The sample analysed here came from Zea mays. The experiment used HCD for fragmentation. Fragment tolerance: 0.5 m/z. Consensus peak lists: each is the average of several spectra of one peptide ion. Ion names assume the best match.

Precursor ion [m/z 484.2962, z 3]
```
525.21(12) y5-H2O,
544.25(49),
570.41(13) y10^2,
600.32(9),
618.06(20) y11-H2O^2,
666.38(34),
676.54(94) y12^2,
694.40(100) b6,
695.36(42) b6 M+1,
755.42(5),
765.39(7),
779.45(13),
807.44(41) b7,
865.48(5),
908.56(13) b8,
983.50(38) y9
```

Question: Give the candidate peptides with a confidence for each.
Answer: VVLRPEITPSLAR (confidence 99%)